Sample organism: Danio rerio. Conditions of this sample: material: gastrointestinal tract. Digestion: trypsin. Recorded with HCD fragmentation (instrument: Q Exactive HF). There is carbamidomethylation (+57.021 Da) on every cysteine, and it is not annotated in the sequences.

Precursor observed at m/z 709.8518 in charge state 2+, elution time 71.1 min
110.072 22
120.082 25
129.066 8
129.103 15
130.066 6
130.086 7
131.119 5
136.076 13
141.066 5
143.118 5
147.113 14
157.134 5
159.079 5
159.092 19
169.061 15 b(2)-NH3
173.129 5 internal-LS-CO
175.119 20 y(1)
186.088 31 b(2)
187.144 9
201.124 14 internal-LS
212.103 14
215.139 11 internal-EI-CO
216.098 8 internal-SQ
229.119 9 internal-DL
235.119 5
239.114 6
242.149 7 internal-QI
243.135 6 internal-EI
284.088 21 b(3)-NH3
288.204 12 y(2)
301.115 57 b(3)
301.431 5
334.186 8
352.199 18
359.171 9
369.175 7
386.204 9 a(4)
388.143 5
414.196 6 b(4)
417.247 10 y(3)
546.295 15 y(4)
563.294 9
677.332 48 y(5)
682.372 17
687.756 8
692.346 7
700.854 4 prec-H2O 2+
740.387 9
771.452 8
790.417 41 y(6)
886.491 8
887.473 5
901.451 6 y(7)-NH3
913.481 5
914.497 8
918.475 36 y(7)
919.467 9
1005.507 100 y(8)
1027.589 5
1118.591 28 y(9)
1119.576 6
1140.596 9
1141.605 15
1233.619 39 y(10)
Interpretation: GQDLSQIMEEIR
Conf.: 99%
Runners-up: none
Modifications: none
Elemental formula: C58H99N17O22S
Error: +1.4 ppm
Share of listed intensity explained: 61%
Backbone bonds with an ion: 10 of 11
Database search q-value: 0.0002
Order taken from the database: G1-Q2